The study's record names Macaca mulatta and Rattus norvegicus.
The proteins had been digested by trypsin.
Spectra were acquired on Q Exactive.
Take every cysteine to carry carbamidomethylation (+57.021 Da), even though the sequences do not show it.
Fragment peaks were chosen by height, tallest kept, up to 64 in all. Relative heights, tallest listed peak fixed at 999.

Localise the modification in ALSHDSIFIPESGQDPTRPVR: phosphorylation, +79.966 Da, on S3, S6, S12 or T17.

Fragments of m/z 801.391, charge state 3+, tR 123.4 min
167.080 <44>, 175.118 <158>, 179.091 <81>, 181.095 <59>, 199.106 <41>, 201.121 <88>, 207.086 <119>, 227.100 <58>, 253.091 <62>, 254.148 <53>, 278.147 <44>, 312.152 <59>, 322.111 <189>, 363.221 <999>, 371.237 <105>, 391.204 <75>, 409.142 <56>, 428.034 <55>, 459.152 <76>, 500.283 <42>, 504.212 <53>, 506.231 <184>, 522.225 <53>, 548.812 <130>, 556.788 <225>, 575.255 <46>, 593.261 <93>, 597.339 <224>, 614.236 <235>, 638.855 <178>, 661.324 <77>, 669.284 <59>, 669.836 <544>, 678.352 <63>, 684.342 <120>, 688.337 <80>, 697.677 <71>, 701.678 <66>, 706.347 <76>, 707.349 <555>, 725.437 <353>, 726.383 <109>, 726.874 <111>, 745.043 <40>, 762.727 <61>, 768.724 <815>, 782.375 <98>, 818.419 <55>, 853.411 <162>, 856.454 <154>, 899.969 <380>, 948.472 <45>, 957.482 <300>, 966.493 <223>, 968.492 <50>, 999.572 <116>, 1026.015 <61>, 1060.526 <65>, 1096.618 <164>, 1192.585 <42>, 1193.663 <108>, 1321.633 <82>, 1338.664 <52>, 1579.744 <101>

It is S3, and not S6, that fits y16++ at 899.969, y17++ at 957.482 and y18++ at 1026.015. S3, not S12, is consistent with y12++ at 669.836, y16++ at 899.969 and y17++ at 957.482. The modification must be on S3, not on T17, to fit y6++ at 363.221, y12++ at 669.836 and y16++ at 899.969. The modification resides on S3; written in full, ALS(ph)HDSIFIPESGQDPTRPVR.

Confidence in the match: 99%
Explained peaks:
175.118	y1
371.237	y3
725.437	y6
363.221	y6++
556.788	y10++
1338.664	y12
669.836	y12++
726.383	y13++
856.454	y15++
899.969	y16++
957.482	y17++
1026.015	y18++
684.342	y18+++
1321.633	y12-NH3
661.324	y12-NH3++
948.472	y17-H2O++
1060.526	y19-H3PO4++
254.148	b3-H3PO4
391.204	b4-H3PO4
506.231	b5-H3PO4
593.261	b6-H3PO4
706.347	b7-H3PO4
853.411	b8-H3PO4
966.493	b9-H3PO4
1192.585	b11-H3PO4
768.724	precursor-H3PO4+++
181.095	internal PT-H2O
199.106	internal PT
201.121	internal SI
227.100	internal PE
253.091	internal HD
614.236	internal PESGQD